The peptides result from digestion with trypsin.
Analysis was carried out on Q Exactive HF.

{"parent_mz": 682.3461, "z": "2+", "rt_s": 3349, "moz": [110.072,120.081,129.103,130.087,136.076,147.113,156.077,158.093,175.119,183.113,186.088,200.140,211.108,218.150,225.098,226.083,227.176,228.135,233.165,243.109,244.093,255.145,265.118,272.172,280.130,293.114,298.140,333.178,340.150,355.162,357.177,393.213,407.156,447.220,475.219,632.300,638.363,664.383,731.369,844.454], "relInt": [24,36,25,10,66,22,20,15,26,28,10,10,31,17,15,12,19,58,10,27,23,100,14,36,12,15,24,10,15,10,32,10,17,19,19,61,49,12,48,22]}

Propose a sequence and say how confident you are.
LNEYIVGQNDAK
Assignment confidence: 99%

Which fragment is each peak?
m/z 136.076: immonium Y
m/z 632.300: y6
m/z 228.135: b2
m/z 731.369: y7
m/z 357.177: b3
m/z 211.108: b2-NH3
m/z 243.109: internal-QN
m/z 129.103: y1-H2O
m/z 244.093: internal-NE
m/z 147.113: y1
m/z 844.454: y8
m/z 447.220: y4
m/z 218.150: y2
m/z 407.156: internal-NEY
m/z 158.093: internal-GQ-CO
m/z 340.150: b3-NH3
m/z 293.114: internal-EY
m/z 265.118: internal-EY-CO
m/z 226.083: internal-NE-H2O
m/z 200.140: a2
m/z 130.087: y1-NH3
m/z 186.088: internal-GQ
m/z 333.178: y3